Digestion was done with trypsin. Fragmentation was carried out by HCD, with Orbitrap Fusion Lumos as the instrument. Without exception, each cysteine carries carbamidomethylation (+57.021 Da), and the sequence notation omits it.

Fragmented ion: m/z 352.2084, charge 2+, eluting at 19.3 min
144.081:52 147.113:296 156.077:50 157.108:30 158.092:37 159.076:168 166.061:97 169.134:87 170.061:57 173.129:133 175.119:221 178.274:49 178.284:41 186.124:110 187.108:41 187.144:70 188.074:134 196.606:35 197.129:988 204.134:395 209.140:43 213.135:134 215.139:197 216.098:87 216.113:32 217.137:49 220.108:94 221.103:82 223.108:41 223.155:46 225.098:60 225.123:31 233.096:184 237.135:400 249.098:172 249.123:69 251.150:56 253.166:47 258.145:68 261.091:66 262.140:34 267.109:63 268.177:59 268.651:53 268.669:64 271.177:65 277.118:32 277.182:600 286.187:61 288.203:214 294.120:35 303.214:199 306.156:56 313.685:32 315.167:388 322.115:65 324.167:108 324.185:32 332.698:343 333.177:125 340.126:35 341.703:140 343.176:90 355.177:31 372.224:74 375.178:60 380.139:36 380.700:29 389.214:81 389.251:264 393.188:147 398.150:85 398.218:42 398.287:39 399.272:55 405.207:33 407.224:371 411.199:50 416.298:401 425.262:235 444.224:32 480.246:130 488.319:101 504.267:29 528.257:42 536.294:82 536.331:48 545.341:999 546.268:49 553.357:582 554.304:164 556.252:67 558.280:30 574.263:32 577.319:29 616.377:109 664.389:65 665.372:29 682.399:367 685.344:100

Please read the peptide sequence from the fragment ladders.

With a charge of 2+, the precursor at m/z 352.2084 amounts to 702.402 Da as a neutral molecule.

Start at 19.018 (water plus a proton) and follow the y series from the C-terminus:
y1 175.119: +156.101 = R
y2 288.203: +113.084 = L/I
y3 389.251: +101.048 = T
y4 488.319: +99.068 = V
y5 545.341: +57.022 = G
y6 616.377: +71.036 = A
Last y ion to whole peptide (MH+): 87.03 = S

For the b series, read from the N-terminus and start from a proton (1.007):
b2 159.076: +158.069 = a gap that may be A + S, or G + T (this step gives no order)
b3 216.098: +57.022 = G
b4 315.167: +99.069 = V
Remainder from the last b ion to MH+ minus water: 370.23 = a gap that this step does not resolve

The peptide that matches is SAGVTLR, with a calculated mass of 702.402 Da. These steps cannot tell L from I.

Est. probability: 98%
Peak assignments: y1-H2O (157.11); y1-NH3 (158.09); b2 (159.08); y1 (175.12); b3 (216.10); int(GVT) (258.15); y2-NH3 (271.18); y2 (288.20); b4 (315.17); y3-NH3 (372.22); y3 (389.25); y4 (488.32); y5 (545.34); y6 (616.38)